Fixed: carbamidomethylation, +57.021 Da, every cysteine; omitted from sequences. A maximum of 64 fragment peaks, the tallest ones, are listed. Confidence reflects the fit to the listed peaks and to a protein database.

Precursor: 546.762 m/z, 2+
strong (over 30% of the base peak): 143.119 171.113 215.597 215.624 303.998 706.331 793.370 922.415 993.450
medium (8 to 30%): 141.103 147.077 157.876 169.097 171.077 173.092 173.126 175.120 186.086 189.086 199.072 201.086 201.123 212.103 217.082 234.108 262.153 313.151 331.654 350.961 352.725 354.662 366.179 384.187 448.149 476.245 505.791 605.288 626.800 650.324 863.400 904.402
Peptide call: VAESTEDVSR - 99%
Matched intensity: 55% | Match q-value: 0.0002 | Protein: Vacuolar protein sorting 13 homolog C (VPS13C, E1BPX1) | Protein positions: 3584-3593 | Taxon: Bos taurus | Measured neutral mass: 1091.509 Da
Matched peaks: 143.12 [a2] | 171.08 [internal ST-H2O] | 171.11 [b2] | 173.09 [internal AE-CO] | 175.12 [y1] | 189.09 [internal ST] | 199.07 [internal ES-H2O] | 201.09 [internal AE] | 217.08 [internal ES] | 262.15 [y2] | 476.25 [y4] | 605.29 [y5] | 706.33 [y6] | 793.37 [y7] | 904.40 [y8-H2O] | 922.42 [y8] | 993.45 [y9]

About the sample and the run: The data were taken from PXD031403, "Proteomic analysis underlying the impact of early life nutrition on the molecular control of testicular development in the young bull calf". The sample was obtained from Bos taurus. For digestion, trypsin was used. Fragmentation was carried out by HCD, with Q Exactive as the instrument.